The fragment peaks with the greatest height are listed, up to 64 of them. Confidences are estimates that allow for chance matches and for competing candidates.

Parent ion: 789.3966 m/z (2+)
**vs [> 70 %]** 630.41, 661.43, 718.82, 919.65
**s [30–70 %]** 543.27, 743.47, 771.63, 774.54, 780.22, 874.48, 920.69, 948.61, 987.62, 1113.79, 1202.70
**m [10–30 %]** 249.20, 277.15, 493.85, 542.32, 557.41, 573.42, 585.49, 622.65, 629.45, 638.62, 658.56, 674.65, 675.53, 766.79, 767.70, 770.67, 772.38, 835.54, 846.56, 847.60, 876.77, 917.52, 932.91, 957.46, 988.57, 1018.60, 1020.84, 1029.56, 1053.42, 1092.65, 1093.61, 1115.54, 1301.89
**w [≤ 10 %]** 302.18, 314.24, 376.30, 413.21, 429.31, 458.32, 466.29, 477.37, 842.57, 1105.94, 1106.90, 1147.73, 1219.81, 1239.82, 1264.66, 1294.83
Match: YLVSQLMLSNDER[+10.0083]
How sure: confident
Not ruled out: none
Modifications: a heavy SILAC label on R13 | Elemental formula: C61[13C]6H110N14[15N]4O23S | Error: -0.5 ppm | Cleavages seen: 10 of 12 | Source protein: Probable malate:quinone oxidoreductase 1 (mqo1, P65421) | Residues: 360-372 | Precursor neutral mass: 1576.779 Da | Stretches of unproven order: Y1-L2, E12-R13
Interpreted peaks: 630.41 (y5), 743.47 (y6), 874.48 (y7), 1202.70 (y10), 987.62 (y8), 780.22 (p-18(2+)), 948.61 (b8), 543.27 (y4), 988.57 (y8+i), 1115.54 (y9), 277.15 (b2), 835.54 (b7), 1018.60 (b9-17), 573.42 (b5-18), 249.20 (a2), 314.24 (y2), 1264.66 (b11), 376.30 (b3), 429.31 (y3)

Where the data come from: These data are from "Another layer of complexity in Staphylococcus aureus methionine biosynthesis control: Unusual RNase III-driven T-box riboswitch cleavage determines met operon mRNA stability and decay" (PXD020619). The sample is from Staphylococcus aureus subsp. aureus str. Newman. Sample details: strain: Newman; material: cells; medium: chemically defined medium without methionine; treatment: methionine addition after methionine deprivation; dose: 10 mM methionine. Proteolytic enzyme: trypsin. Fragment masses are of low resolution, good to about 0.5 m/z.